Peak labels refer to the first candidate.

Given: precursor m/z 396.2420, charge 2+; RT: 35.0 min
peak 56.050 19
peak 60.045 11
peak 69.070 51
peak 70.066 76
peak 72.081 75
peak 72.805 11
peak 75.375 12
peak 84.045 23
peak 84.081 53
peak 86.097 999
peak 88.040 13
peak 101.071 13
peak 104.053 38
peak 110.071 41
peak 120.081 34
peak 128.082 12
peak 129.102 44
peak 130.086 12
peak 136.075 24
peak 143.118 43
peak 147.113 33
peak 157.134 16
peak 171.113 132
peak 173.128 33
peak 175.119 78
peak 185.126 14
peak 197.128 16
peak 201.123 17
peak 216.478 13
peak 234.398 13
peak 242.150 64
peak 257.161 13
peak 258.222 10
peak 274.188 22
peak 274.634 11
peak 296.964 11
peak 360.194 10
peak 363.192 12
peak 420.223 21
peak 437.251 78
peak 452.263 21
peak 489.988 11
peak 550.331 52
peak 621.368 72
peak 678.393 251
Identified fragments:
imm. V	72.08
imm. L/I	86.10
imm. Y	136.08
a2	143.12
internal AL-CO	157.13
b2	171.11
y1	175.12
internal AL	185.13
b3	242.15
y2-NH3	257.16
y2	274.19
y3-NH3	420.22
y3	437.25
y4	550.33
y5	621.37
y6	678.39
Assignment: IGALYVR (99%)
PTMs: none; Molecular formula: C37H62N10O9; Calculated monoisotopic mass: 790.4701 Da; Precursor mass error: -0.9 ppm; Share of listed intensity explained: 74%; Backbone bonds with an ion: 6 of 6; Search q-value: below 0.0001; Source protein: Selenocysteine lyase (SCLY, A2VDS1); Observed mass: 790.469 Da; Residues the ladder does not order: none

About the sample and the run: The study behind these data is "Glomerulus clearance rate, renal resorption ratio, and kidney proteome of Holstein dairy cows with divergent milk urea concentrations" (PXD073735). The sample was prepared from Bos taurus. Conditions of this sample: strain: German Holstein; material: kidney cortex and medulla; medium: total mixed ration, 15% crude protein. Proteins were digested with trypsin. MS/MS acquired on Q Exactive HF.